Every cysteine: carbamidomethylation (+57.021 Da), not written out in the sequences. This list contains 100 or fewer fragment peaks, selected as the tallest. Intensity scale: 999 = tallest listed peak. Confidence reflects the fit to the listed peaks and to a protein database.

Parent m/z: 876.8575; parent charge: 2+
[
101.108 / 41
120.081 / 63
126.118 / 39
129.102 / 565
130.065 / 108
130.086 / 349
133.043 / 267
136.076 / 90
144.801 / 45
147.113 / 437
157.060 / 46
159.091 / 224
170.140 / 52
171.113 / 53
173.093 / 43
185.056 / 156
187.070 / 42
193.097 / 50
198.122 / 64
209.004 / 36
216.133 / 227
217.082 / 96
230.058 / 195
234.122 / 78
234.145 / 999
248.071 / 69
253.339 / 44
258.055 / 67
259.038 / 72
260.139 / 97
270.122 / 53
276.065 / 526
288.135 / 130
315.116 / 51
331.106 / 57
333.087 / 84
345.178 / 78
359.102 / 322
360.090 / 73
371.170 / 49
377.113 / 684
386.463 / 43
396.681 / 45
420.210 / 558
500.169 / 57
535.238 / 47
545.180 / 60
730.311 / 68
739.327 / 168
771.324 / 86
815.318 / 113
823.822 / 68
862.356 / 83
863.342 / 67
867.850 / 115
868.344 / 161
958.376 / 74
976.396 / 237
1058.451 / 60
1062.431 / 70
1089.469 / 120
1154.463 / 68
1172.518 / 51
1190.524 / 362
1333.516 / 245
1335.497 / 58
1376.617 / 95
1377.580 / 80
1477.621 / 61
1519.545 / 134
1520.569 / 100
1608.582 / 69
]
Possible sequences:
#1 CDTWTINSFADGESK with a sodium ion in place of a proton (+21.982 Da); the site is not settled - 90%
Observed mass: 1751.700 Da
Peak annotations: {"147.113": "y1", "234.145": "y2", "420.210": "y4", "862.356": "y8", "976.396": "y9", "1089.469": "y10", "1190.524": "y11", "1376.617": "y12", "739.327": "y13 2+", "276.065": "b2", "377.113": "b3", "1333.516": "b11", "129.102": "y1-H2O", "130.086": "y1-NH3", "216.133": "y2-H2O", "345.178": "y3-H2O", "958.376": "y9-H2O", "1172.518": "y11-H2O", "258.055": "b2-H2O", "359.102": "b3-H2O", "545.180": "b4-H2O", "133.043": "a1", "248.071": "a2", "867.850": "precursor-H2O 2+", "868.344": "precursor-NH3 2+", "187.070": "internal GE", "217.082": "internal DT", "260.139": "internal TW-CO", "270.122": "internal TW-H2O", "288.135": "internal TW", "101.108": "K immonium", "120.081": "F immonium", "159.091": "W immonium"}

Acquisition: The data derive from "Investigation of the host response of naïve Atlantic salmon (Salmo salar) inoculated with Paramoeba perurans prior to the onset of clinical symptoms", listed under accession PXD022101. Material from Salmo salar was analysed. Conditions of this sample: material: blood serum. Digestion: trypsin. Instrument used: Q Exactive. Fragmentation used: HCD.